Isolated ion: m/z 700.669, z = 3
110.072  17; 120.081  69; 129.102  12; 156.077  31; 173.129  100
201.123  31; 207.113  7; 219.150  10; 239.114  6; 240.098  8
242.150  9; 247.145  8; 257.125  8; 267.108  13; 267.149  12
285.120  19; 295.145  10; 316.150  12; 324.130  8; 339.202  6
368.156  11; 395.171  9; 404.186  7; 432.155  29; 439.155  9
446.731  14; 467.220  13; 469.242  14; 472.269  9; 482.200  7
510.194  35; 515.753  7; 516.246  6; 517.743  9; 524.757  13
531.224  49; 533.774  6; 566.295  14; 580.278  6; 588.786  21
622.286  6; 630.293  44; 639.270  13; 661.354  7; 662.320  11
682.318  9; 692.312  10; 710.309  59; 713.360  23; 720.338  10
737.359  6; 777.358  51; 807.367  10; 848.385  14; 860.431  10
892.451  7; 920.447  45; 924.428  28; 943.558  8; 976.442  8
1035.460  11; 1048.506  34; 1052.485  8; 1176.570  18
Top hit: SLDADHAPLQQFFVVM[Oxidation]EH (99%)
Modifications: oxidation on M16
Formula: C94H138N24O29S
Calculated mass: 2098.9782 Da
Bonds covered: 14 of 17
Source protein: RUN and FYVE domain-containing protein 1 (RUFY1, Q96T51)
Position in protein: 137-154
Precursor neutral mass: 2098.985 Da
Stretches of unproven order: S1-L2, A4-H6
Ion assignments: {"110.072": "imm(H)", "120.081": "imm(F)", "156.077": "y1", "173.129": "a2", "201.123": "b2", "219.150": "internal-FV-CO", "242.150": "internal-LQ", "247.145": "internal-FV", "257.125": "internal-QQ", "267.108": "y2-H2O", "267.149": "internal-FF-CO", "285.120": "y2", "295.145": "internal-FF", "316.150": "b3", "324.130": "internal-ADH", "339.202": "internal-PLQ", "368.156": "y3-CH4SO", "404.186": "b8^2", "432.155": "y3", "439.155": "internal-DADH", "515.753": "b10-H2O^2", "516.246": "b10-NH3^2", "517.743": "y8-H2O^2", "524.757": "b10^2", "531.224": "y4", "566.295": "y5-CH4SO", "580.278": "b11-NH3^2", "588.786": "b11^2", "630.293": "y5", "639.270": "b6", "662.320": "b12^2", "682.318": "a7", "710.309": "b7", "713.360": "y6-CH4SO", "777.358": "y6", "807.367": "b8", "860.431": "y7-CH4SO", "892.451": "a9", "920.447": "b9", "924.428": "y7", "1035.460": "y8-NH3", "1048.506": "b10", "1052.485": "y8", "1176.570": "b11"}

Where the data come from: Sample source (organism): Homo sapiens. MS2 fragmentation method: HCD.